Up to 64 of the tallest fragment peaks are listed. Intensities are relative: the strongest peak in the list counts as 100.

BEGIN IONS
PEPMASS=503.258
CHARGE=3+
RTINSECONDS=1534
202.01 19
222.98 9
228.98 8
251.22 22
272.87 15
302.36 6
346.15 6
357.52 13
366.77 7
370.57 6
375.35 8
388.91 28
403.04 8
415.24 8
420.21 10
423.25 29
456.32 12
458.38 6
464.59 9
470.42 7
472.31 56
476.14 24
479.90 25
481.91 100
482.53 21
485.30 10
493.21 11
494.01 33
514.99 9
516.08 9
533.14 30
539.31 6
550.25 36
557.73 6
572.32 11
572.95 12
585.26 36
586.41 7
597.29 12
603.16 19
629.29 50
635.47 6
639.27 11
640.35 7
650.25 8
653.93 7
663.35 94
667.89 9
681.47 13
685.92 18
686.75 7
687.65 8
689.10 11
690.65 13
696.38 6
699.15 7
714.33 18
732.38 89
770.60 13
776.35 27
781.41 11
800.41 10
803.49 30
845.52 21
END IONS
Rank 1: HLIGEIIEM[Oxidation]HGDK (0.99)
Modified residues: oxidation on M9
Chemical formula: C65H106N18O21S
Calculated monoisotopic mass: 1506.7501 Da
Share of listed intensity explained: 42%
Backbone bonds with an ion: 9 of 12
Protein match: V-type ATP synthase alpha chain (ntpA, A0A136WD36)
Measured neutral mass: 1506.752 Da
Fragment assignments: 663.35 b6, 732.38 y6, 629.29 y11++, 550.25 b5, 423.25 y7++, 388.91 b7++, 776.35 b7, 479.90 y8++, 251.22 b2, 845.52 y7, 603.16 y5, 685.92 y12++, 681.47 b12++, 572.95 y10++, 456.32 y4, 366.77 y6++, 346.15 b3-H2O

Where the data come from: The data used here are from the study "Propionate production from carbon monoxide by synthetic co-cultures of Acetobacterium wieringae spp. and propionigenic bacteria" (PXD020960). Species listed for the study: Acetobacterium wieringae and Anaerotignum neopropionicum DSM 3847. The proteins were cleaved with trypsin. Mass spectrometer LTQ Orbitrap, fragmentation CID. Low-resolution MS/MS; allow 0.5 m/z on fragment masses.